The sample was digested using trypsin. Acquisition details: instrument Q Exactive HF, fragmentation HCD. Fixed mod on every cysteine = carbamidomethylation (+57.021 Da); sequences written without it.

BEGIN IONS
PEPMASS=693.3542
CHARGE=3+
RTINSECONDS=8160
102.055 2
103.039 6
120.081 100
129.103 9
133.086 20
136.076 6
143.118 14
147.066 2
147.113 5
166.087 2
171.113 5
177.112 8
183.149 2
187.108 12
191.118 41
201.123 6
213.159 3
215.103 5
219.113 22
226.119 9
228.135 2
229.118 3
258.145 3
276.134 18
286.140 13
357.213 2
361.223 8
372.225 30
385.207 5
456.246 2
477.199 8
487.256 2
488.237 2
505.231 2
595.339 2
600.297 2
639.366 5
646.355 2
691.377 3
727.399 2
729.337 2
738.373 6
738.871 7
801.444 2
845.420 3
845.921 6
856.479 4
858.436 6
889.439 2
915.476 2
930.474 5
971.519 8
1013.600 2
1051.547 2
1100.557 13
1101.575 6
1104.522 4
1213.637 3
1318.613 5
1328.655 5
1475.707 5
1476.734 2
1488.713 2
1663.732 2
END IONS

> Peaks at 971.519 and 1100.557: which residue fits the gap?
The gap equals 129.038 and corresponds to glutamate (E), which has a residue mass of 129.043.

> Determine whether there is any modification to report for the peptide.
No, none to report.

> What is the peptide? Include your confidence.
{"FAGIDVFDIEINEKDPQK": "almost certain, 99%"}

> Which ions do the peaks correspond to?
[(147.11, "y1+"), (372.23, "y3+"), (487.26, "y4+"), (858.44, "y7+"), (971.52, "y8+"), (1100.56, "y9+"), (1213.64, "y10+"), (738.37, "y12++"), (845.42, "y14++"), (930.47, "y16++"), (219.11, "b2+"), (276.13, "b3+"), (129.10, "y1-H2O+"), (258.15, "y2-NH3+"), (191.12, "a2+"), (143.12, "int GI-CO"), (171.11, "int GI"), (187.11, "int DV-CO"), (201.12, "int ID-CO"), (215.10, "int DV"), (226.12, "int PQ"), (228.14, "int IN"), (229.12, "int ID"), (286.14, "int GID"), (385.21, "int GIDV"), (477.20, "int DVFD"), (505.23, "int FDIE"), (102.06, "E immonium"), (120.08, "F immonium"), (738.87, "y12++ isotope")]

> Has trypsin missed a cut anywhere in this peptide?
1 missed, following K14.